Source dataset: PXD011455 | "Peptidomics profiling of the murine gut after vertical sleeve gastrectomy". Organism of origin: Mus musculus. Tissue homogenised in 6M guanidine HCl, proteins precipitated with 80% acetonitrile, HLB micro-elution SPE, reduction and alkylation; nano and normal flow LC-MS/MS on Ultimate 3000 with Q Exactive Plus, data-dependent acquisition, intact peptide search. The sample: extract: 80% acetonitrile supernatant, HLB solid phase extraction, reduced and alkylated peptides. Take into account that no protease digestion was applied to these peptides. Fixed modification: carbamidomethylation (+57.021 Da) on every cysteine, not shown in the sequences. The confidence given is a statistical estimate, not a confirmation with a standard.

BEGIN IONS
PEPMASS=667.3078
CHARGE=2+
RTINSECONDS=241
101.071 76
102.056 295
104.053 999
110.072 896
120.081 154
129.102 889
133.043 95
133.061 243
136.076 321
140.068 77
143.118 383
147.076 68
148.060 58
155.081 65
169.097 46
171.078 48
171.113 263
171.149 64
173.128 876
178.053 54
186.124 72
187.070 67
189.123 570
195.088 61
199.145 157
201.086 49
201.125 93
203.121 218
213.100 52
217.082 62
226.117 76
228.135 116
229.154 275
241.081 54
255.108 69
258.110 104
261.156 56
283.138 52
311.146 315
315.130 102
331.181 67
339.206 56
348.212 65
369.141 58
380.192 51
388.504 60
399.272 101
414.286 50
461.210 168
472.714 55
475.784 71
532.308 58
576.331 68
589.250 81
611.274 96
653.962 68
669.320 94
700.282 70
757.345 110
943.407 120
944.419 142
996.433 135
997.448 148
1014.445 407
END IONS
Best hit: AVGGSAGEQEGAMVA [90%]
Elemental formula: C53H88N16O22S; Bond coverage: 6 of 14; From protein: Heterogeneous nuclear ribonucleoprotein D0 (Hnrnpd, Q60668); Protein's organism: Mus musculus; Precursor neutral mass: 1332.601 Da
Interpreted peaks: 101.071 (immonium Q) | 102.056 (immonium E) | 104.053 (immonium M) | 143.118 (a2) | 171.113 (b2) | 189.123 (y2) | 228.135 (b3) | 258.110 (int. AGE) | 315.130 (int. GEQ) | 611.274 (b8-H2O) | 757.345 (b9) | 943.407 (b11) | 944.419 (y10-H2O) | 996.433 (b12-H2O) | 1014.445 (b12)